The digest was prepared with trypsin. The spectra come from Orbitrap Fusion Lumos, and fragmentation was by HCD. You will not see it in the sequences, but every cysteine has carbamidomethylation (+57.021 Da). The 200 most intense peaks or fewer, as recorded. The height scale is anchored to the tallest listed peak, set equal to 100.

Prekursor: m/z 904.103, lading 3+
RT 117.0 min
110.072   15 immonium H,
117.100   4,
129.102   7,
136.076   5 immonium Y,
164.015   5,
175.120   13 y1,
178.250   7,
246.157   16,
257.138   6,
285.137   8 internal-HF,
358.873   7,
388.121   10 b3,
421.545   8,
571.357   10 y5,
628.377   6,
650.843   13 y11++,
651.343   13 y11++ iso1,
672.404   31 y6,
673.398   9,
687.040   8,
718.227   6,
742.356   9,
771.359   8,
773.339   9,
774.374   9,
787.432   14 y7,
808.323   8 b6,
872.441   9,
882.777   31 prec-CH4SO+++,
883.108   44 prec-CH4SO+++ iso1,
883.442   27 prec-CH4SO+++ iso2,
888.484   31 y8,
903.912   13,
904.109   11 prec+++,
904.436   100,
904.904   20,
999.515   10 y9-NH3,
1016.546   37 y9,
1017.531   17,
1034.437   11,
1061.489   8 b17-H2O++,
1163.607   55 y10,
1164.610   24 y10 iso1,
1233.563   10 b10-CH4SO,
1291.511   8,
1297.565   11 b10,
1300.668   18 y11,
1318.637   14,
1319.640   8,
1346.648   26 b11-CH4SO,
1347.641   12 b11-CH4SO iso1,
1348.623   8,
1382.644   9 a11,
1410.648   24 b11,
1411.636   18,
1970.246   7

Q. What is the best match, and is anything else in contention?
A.
#1 [Gln->pyro-Glu]-QEM[Oxidation]YTRPQYTIHFQTDTPVSLR (99%)

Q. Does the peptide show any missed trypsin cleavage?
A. There are none.